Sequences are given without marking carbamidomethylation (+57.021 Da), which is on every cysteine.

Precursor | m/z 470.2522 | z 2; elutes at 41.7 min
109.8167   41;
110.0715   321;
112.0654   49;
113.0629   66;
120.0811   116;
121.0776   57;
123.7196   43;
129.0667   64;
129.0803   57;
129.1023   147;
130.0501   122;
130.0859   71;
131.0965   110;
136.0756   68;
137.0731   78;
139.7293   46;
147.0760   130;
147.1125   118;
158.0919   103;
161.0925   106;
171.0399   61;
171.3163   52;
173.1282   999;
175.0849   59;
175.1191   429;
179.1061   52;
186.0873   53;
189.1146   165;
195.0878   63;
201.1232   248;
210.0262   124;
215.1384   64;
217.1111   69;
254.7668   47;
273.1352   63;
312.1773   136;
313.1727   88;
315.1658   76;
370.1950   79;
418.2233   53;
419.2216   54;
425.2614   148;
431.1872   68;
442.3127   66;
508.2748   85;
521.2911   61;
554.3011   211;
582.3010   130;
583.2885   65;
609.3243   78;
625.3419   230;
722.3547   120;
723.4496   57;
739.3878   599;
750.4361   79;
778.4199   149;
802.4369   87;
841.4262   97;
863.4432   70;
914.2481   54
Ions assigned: 110.0715 [H immonium], 158.0919 [y1-NH3], 173.1282 [a2], 175.1191 [y1], 186.0873 [internal-NA], 201.1232 [b2], 312.1773 [y2], 313.1727 [y5++], 315.1658 [b3], 370.1950 [y6++], 418.2233 [y7-NH3++], 425.2614 [y3], 554.3011 [y4], 625.3419 [y5], 722.3547 [y6-NH3], 739.3878 [y6]
Proposed peptides:
1) SLNAEIHR, 99%
Chemical formula: C39H66N14O13
Calculated monoisotopic mass: 938.4934 Da
Cleavages seen: 6 of 7
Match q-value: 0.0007

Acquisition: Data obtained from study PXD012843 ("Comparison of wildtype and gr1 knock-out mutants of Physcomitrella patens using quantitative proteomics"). Material from Physcomitrium patens was analysed. Conditions of this sample: material: protonema; treatment: high light; time: 1 h; mixed genotypes: wild type background (plastid roGFP2 sensor line) and gr1 knockout. Digestion: trypsin. Instrument: Q Exactive, HCD.